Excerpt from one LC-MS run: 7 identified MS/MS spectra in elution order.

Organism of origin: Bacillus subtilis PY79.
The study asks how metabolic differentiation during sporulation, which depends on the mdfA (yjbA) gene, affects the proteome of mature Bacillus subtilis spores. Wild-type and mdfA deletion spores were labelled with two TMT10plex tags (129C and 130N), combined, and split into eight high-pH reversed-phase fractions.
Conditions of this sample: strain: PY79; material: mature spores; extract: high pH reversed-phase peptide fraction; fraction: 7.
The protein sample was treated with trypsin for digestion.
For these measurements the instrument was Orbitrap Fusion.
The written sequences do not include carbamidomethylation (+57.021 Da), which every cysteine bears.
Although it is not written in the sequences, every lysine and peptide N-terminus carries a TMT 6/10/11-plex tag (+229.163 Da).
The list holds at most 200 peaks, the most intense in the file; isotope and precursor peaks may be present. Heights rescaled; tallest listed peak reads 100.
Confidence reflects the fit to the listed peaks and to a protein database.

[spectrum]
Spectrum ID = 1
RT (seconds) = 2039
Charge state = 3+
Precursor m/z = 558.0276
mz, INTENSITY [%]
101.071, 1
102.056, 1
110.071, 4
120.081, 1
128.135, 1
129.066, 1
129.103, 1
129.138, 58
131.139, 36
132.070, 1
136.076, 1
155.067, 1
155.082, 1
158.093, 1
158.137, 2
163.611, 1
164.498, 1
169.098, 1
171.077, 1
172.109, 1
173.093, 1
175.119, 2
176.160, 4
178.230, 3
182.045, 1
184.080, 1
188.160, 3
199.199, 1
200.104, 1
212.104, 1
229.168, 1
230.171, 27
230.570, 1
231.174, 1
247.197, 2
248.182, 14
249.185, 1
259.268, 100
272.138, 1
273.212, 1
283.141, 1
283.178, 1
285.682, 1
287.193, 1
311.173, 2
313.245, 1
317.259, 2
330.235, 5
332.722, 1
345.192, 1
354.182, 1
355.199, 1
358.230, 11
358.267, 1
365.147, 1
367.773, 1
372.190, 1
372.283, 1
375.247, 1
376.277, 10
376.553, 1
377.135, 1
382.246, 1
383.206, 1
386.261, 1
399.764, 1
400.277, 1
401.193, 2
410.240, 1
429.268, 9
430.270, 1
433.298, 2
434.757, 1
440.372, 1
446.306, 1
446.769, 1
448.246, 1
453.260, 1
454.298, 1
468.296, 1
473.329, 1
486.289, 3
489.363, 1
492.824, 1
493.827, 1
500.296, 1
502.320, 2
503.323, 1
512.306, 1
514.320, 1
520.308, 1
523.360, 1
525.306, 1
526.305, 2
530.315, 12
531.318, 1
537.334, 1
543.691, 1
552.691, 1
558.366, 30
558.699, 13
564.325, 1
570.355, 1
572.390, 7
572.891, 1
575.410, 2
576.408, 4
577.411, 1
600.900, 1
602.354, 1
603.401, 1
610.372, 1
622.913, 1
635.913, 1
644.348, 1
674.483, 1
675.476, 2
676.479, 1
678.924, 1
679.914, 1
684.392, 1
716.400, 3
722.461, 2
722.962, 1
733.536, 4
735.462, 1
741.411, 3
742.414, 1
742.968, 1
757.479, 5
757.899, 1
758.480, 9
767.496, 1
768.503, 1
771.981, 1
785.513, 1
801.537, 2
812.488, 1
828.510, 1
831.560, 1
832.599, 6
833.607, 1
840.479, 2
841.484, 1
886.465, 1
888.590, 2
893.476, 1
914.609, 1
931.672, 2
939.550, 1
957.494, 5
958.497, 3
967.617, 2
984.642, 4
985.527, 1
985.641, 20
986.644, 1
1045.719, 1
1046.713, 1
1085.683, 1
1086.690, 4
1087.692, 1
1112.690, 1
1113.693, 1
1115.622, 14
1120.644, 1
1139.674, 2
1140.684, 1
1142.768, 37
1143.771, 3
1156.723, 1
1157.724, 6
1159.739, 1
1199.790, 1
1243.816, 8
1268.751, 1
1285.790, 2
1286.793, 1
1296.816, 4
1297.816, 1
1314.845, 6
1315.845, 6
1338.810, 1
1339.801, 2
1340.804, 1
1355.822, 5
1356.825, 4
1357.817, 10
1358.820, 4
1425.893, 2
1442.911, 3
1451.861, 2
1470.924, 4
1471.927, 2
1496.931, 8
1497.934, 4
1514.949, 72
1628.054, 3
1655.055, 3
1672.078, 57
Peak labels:
101.071	imm. Q
128.135	reporter ion
129.138	reporter ion
131.139	reporter ion
212.104	internal-PGG
230.171	tag ion
231.174	tag ion iso1
311.173	internal-PGGV
330.235	a1
358.230	b1
358.267	y1-H2O
376.277	y1
410.240	internal-PGGVV
429.268	b2
430.270	b2 iso1
502.320	a3
503.323	a3 iso1
512.306	b3-H2O
523.360	y6++
530.315	b3
531.318	b3 iso1
684.392	b5
733.536	y2
741.411	b6
742.414	b6 iso1
767.496	internal-PGGVVK
768.503	internal-PGGVVK iso1
812.488	a7
832.599	y3
833.607	y3 iso1
840.479	b7
841.484	b7 iso1
931.672	y4
939.550	b8
1045.719	y6
1142.768	y7
1143.771	y7 iso1
1243.816	y8
1296.816	b9
1297.816	b9 iso1
1314.845	y9
1315.845	y9 iso1
1672.078	precursor
Possible identities:
* QATPGGVVKK (firm)
Calculated monoisotopic mass: 1671.0652 Da; Bond coverage: 9 of 9; Organism: Bacillus subtilis; Order taken from the database: none

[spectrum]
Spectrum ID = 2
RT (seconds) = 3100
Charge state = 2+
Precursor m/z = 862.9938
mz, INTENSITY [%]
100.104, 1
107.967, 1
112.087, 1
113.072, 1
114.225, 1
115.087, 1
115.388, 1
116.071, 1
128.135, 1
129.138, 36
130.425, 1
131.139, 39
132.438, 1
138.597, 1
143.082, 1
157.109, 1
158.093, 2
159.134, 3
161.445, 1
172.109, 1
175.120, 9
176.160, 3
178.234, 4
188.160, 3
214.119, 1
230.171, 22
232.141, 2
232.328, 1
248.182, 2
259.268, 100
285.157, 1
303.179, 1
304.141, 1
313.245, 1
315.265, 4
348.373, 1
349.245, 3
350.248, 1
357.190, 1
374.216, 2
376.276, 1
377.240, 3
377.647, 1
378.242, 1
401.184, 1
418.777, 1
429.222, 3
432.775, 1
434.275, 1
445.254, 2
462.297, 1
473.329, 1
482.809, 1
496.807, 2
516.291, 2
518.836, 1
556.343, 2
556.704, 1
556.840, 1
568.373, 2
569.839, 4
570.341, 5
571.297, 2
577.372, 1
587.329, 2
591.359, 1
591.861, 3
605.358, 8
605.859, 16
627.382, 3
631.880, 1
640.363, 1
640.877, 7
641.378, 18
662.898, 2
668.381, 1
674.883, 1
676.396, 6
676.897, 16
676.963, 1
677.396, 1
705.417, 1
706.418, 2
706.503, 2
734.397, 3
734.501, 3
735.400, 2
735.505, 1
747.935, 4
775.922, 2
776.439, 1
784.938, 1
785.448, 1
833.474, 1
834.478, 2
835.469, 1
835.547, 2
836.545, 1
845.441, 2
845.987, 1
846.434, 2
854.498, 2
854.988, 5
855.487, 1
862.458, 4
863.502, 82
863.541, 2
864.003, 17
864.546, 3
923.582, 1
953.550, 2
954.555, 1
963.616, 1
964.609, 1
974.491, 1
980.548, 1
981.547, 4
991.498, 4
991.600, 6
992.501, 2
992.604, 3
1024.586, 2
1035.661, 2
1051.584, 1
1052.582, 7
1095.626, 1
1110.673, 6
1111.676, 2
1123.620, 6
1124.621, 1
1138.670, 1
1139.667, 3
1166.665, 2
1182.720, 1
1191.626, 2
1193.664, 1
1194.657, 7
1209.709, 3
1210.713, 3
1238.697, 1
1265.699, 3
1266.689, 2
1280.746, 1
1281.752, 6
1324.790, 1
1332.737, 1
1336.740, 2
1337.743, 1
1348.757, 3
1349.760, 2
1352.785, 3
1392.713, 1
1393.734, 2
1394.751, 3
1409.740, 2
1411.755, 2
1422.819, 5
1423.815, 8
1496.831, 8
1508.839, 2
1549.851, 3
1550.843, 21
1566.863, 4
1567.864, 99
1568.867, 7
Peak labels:
112.087	imm. R-NH3
128.135	reporter ion
129.138	reporter ion
131.139	reporter ion
157.109	y1-H2O
158.093	y1-NH3
175.120	y1
230.171	tag ion
232.141	y2
303.179	y3
349.245	a1
350.248	a1 iso1
357.190	y4-NH3
374.216	y4
377.240	b1
378.242	b1 iso1
445.254	y5
516.291	y6
587.329	y7
605.358	b6++
640.877	b7++
674.883	y11++
676.396	b8++
706.503	a2
734.397	y8
734.501	b2
735.400	y8 iso1
735.505	b2 iso1
835.547	a3
836.545	a3 iso1
991.498	y10
991.600	b4
992.501	y10 iso1
992.604	b4 iso1
1110.673	a5
1111.676	a5 iso1
1138.670	b5
1209.709	b6
1210.713	b6 iso1
1280.746	b7
1348.757	y11
1349.760	y11 iso1
1422.819	b9
1423.815	b9 iso1
Possible identities:
* FKEQFAAAAAGR (firm)
Calculated monoisotopic mass: 1723.9775 Da; Bond coverage: 10 of 11; Organism: Bacillus subtilis; Order taken from the database: E3-Q4

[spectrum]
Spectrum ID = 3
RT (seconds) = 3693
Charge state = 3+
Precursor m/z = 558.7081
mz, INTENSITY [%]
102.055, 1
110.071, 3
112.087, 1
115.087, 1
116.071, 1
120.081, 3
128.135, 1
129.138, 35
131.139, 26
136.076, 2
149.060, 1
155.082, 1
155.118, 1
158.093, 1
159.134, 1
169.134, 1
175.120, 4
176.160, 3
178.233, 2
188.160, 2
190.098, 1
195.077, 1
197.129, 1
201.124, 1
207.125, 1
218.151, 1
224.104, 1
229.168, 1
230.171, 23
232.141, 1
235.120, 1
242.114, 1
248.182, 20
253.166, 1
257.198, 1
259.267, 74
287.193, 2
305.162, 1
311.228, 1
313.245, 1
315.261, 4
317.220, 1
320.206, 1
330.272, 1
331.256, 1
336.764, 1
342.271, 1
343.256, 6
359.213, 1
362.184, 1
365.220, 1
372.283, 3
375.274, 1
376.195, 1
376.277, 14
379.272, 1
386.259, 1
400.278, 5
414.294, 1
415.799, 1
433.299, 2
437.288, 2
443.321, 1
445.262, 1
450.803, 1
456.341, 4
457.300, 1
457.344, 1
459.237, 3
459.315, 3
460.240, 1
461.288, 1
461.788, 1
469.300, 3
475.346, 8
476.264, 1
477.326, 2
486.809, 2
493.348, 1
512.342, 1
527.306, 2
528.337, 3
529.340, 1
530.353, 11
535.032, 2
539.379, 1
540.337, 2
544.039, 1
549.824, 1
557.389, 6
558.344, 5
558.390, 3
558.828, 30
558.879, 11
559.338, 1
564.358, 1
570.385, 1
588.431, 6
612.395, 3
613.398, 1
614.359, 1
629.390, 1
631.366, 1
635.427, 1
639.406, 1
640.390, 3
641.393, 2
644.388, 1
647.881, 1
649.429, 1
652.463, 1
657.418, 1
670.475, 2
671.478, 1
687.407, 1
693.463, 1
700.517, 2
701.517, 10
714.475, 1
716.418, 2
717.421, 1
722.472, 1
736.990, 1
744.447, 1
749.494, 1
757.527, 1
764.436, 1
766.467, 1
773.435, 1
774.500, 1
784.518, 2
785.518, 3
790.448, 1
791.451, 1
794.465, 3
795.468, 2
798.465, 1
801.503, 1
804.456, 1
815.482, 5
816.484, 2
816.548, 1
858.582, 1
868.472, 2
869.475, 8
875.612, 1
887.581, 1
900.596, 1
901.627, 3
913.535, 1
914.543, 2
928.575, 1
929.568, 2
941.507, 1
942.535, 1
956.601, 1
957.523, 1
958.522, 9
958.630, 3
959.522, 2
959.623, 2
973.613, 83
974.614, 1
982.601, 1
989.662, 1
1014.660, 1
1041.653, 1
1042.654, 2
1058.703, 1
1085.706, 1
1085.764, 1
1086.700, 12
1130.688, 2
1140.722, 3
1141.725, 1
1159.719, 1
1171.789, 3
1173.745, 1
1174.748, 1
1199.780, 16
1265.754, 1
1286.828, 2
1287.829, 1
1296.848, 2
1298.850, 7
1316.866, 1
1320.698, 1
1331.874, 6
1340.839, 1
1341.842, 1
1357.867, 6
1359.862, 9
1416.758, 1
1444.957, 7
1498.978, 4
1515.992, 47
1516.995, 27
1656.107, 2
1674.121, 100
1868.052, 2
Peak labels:
128.135	reporter ion
129.138	reporter ion
131.139	reporter ion
230.171	tag ion
315.261	a1
343.256	b1
376.277	y1
379.272	b3++
475.346	y2
588.431	y3
631.366	internal-KGTD
700.517	b2
701.517	y4
816.548	y5
858.582	b4
973.613	b5
974.614	b5 iso1
1058.703	a6
1086.700	b6
1171.789	a7
1199.780	b7
1298.850	b8
1331.874	y8
1674.121	precursor
Possible identities:
* LKGTDILVK (firm)
Calculated monoisotopic mass: 1673.1060 Da; Bond coverage: 8 of 8; Organism: Bacillus subtilis; Order taken from the database: none

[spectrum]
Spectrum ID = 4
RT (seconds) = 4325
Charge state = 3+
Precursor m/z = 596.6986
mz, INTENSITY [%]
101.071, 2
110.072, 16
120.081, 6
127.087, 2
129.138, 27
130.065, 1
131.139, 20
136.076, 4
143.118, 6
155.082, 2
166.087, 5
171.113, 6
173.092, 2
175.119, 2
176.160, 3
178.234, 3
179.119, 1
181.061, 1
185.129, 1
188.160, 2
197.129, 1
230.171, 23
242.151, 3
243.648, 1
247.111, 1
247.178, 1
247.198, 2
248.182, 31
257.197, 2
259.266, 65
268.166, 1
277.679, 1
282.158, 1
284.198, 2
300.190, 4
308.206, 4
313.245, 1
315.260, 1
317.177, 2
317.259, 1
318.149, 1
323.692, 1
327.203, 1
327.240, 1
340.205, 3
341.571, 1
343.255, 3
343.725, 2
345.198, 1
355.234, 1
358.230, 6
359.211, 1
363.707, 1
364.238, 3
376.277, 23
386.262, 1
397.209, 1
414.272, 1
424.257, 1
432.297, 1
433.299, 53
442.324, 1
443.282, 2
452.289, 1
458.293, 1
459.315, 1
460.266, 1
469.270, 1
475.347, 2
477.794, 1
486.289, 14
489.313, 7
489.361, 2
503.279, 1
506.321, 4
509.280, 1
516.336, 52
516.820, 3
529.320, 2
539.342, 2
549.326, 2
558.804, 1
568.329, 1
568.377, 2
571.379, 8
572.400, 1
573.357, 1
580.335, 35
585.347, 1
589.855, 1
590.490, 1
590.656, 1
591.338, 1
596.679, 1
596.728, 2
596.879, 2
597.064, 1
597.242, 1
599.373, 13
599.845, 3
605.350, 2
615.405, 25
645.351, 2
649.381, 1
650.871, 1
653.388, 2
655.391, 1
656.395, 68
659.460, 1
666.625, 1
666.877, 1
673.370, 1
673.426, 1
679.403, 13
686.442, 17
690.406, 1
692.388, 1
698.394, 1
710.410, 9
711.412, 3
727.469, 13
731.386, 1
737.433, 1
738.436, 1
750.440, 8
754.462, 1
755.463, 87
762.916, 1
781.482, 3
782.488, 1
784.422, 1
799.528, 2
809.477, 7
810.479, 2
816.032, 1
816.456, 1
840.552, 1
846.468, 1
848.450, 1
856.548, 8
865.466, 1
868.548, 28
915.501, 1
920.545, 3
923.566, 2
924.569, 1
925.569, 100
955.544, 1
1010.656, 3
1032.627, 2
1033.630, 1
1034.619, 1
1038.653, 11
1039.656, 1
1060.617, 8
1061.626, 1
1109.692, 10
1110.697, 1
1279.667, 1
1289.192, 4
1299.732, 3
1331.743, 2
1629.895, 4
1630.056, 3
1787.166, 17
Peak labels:
101.071	imm. Q
129.138	reporter ion
131.139	reporter ion
143.118	internal-IG-CO
171.113	internal-IG
185.129	internal-LA
230.171	tag ion
242.151	internal-QI
247.111	internal-VM(ox)
282.158	y3-NH3++
284.198	internal-IGL
308.206	y4-CH4SO++
318.149	internal-AVM(ox)
327.203	internal-GVIG
340.205	y4++
355.234	internal-IGLA
358.230	b1
376.277	y1
433.299	y2
458.293	a2
486.289	b2
516.336	y3-CH4SO
571.379	a3
580.335	y3
599.373	b3
615.405	y4-CH4SO
656.395	b4
679.403	y4
686.442	y5-CH4SO
727.469	a5
750.440	y5
755.463	b5
799.528	y6-CH4SO
840.552	a6
856.548	y7-CH4SO
868.548	b6
920.545	y7
925.569	b7
1010.656	a8
1038.653	b8
1039.656	b8 iso1
1109.692	b9
1110.697	b9 iso1
Possible identities:
* QQIGVIGLAVM(ox)GK (firm)
Calculated monoisotopic mass: 1787.0745 Da; Bond coverage: 12 of 12; Organism: Bacillus subtilis; Order taken from the database: none

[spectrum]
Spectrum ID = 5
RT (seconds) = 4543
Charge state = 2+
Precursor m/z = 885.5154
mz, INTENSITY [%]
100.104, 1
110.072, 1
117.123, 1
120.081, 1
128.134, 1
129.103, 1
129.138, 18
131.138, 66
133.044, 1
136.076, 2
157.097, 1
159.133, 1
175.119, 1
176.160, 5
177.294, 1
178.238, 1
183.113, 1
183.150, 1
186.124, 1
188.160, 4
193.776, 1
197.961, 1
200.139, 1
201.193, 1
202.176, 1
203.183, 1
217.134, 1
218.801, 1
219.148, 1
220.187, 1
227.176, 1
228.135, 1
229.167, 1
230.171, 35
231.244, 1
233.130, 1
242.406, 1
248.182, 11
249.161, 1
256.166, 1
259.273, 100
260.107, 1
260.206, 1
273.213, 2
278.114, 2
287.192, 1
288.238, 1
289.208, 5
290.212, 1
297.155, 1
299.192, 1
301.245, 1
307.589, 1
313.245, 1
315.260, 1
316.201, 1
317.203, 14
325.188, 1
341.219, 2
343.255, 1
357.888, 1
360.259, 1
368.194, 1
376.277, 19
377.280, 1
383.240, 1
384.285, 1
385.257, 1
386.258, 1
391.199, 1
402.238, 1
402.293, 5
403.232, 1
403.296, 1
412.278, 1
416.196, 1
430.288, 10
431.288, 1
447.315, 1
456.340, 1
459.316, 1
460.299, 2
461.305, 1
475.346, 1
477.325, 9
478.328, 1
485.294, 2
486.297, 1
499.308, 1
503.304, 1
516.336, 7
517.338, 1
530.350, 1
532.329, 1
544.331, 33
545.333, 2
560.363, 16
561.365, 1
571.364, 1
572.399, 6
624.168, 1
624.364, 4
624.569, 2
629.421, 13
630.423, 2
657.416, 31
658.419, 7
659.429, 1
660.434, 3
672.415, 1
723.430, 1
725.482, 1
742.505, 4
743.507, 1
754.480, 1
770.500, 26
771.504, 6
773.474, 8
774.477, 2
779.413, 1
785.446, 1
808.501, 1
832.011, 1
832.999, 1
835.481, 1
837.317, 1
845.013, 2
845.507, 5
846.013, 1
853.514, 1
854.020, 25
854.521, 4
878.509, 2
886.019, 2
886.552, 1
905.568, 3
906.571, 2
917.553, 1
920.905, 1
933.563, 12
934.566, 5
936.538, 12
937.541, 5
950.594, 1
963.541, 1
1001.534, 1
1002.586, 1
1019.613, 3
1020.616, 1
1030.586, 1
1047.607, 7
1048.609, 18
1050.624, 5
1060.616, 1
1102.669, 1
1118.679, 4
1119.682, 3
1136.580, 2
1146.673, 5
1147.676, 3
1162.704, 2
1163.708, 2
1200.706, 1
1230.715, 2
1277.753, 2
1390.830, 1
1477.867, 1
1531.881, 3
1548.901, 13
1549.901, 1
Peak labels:
128.134	reporter ion
129.138	reporter ion
131.138	reporter ion
136.076	imm. Y
230.171	tag ion
289.208	a1
290.212	a1 iso1
317.203	b1
341.219	internal-LNL
376.277	y1
377.280	y1 iso1
391.199	internal-LYN
402.293	a2
403.296	a2 iso1
412.278	b2-H2O
430.288	b2
431.288	b2 iso1
459.316	y2-H2O
460.299	y2-NH3
461.305	y2-NH3 iso1
477.325	y2
478.328	y2 iso1
516.336	a3
517.338	a3 iso1
544.331	b3
545.333	b3 iso1
560.363	y3-CH4SO
561.365	y3-CH4SO iso1
624.364	y3
629.421	a4
630.423	a4 iso1
657.416	b4
658.419	b4 iso1
659.429	y4-CH4SO
723.430	y4
742.505	a5
743.507	a5 iso1
770.500	b5
771.504	b5 iso1
773.474	y5-CH4SO
774.477	y5-CH4SO iso1
853.514	precursor-CH4SO++
905.568	a6
906.571	a6 iso1
933.563	b6
934.566	b6 iso1
936.538	y6-CH4SO
937.541	y6-CH4SO iso1
1019.613	a7
1020.616	a7 iso1
1030.586	b7-NH3
1047.607	b7
1118.679	a8
1119.682	a8 iso1
1146.673	b8
1147.676	b8 iso1
1162.704	y8-CH4SO
1163.708	y8-CH4SO iso1
Possible identities:
* SLNLLYNVM(ox)TK (firm)
Calculated monoisotopic mass: 1769.0163 Da; Bond coverage: 10 of 10; Organism: Bacillus subtilis; Order taken from the database: none

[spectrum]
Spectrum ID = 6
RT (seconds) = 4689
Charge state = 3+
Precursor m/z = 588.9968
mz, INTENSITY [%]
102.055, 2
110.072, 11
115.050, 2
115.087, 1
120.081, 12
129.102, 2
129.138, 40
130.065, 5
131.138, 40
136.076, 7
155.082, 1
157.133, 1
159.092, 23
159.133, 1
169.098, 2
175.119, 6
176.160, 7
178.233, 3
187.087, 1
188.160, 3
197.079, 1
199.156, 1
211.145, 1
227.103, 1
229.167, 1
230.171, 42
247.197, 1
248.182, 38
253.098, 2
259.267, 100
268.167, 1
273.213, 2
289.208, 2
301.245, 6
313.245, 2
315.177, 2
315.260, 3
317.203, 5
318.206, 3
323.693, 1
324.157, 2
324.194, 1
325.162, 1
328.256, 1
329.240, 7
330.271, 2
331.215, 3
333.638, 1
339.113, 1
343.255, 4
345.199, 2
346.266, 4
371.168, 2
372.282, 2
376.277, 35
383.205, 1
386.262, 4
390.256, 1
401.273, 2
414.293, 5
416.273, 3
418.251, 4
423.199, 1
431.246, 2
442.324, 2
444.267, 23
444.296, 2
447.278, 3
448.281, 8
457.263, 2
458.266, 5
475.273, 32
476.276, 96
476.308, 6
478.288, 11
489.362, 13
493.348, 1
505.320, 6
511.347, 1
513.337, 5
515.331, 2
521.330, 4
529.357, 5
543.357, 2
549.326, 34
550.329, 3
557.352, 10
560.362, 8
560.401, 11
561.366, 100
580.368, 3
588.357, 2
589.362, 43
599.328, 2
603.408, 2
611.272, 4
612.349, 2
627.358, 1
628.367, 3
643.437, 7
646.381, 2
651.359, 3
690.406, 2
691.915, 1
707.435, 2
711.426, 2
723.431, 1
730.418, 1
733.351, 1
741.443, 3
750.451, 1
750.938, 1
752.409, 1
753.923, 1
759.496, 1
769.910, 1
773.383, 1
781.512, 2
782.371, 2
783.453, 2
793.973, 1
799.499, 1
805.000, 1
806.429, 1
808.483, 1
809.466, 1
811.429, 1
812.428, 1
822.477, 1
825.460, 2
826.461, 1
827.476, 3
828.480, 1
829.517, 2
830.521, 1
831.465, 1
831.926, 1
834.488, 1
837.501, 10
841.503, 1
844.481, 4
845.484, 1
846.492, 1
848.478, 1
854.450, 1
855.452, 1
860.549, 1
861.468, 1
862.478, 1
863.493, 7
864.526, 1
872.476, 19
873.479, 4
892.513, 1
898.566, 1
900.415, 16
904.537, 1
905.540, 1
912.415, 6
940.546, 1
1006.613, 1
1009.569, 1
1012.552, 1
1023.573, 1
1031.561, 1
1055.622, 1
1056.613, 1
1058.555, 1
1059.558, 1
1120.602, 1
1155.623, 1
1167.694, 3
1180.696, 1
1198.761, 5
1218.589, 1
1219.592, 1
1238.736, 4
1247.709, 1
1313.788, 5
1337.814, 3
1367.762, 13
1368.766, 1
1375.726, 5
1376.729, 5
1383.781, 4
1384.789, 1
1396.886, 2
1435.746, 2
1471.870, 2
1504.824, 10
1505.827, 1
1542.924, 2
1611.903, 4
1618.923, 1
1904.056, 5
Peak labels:
102.055	imm. E
120.081	imm. F
129.138	reporter ion
131.138	reporter ion
159.092	imm. W
230.171	tag ion
376.277	y1
478.288	b2
489.362	y2
521.330	a3
549.326	b3
550.329	b3 iso1
560.401	y3
628.367	b4-H2O
643.437	y4-CH4SO
646.381	b4
690.406	y4-NH3
707.435	y4
829.517	y5-CH4SO
830.521	y5-CH4SO iso1
844.481	a6
845.484	a6 iso1
872.476	b6
873.479	b6 iso1
1058.555	b7
1059.558	b7 iso1
Possible identities:
* TFAPPEWM(ox)ALK (firm)
Calculated monoisotopic mass: 1763.9686 Da; Bond coverage: 8 of 10; Organism: Bacillus subtilis; Order taken from the database: T1-F2, P5-E6

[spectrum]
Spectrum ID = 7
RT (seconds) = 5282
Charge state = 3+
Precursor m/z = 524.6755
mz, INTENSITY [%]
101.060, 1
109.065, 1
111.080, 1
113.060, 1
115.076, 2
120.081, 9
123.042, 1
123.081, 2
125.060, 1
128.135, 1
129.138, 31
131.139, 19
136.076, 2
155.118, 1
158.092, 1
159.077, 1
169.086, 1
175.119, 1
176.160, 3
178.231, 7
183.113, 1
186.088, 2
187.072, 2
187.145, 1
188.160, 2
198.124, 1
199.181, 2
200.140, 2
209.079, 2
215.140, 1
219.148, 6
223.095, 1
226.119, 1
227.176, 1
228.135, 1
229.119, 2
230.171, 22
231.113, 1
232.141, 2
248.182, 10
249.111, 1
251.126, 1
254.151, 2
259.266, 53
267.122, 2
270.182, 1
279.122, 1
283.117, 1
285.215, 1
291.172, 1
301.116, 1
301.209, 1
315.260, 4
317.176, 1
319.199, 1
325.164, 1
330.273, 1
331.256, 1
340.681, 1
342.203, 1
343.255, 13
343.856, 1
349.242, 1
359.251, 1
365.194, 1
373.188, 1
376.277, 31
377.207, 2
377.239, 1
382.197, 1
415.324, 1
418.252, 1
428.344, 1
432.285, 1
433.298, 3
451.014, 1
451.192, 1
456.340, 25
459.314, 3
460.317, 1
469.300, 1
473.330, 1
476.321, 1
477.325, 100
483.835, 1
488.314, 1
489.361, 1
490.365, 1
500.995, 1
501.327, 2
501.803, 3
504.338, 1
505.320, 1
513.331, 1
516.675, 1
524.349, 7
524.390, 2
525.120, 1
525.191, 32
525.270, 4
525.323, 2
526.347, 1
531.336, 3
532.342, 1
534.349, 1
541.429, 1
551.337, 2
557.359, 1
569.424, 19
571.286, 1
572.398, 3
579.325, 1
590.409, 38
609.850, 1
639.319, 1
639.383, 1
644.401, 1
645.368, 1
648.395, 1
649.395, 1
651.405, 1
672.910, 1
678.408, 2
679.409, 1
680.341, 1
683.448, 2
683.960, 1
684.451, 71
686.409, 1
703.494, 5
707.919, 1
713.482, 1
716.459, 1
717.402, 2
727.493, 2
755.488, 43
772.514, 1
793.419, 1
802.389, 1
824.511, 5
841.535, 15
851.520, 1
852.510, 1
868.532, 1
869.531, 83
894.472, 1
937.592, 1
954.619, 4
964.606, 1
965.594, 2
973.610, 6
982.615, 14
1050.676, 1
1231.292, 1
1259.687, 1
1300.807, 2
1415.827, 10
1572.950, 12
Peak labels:
128.135	reporter ion
129.138	reporter ion
131.139	reporter ion
158.092	internal-AN-CO
159.077	internal-DA-CO
186.088	internal-AN
187.072	internal-DA
187.145	internal-IT-CO
199.181	internal-LL-CO
200.140	internal-NL-CO
215.140	internal-IT
227.176	internal-LL
228.135	internal-NL
229.119	internal-LD
230.171	tag ion
301.116	internal-DAN
315.260	a1
342.203	internal-LLD
343.255	b1
359.251	y1-NH3
376.277	y1
428.344	a2
456.340	b2
459.314	y2-H2O
460.317	y2-H2O iso1
477.325	y2
541.429	a3
569.424	b3
572.398	y3-H2O
590.409	y3
684.451	b4
703.494	y4
727.493	a5
755.488	b5
841.535	a6
851.520	b6-H2O
852.510	b6-NH3
869.531	b6
954.619	a7
964.606	b7-H2O
965.594	b7-NH3
982.615	b7
Possible identities:
* ILLDANLITK (firm)
Calculated monoisotopic mass: 1571.0064 Da; Bond coverage: 9 of 9; Organism: Bacillus subtilis; Order taken from the database: none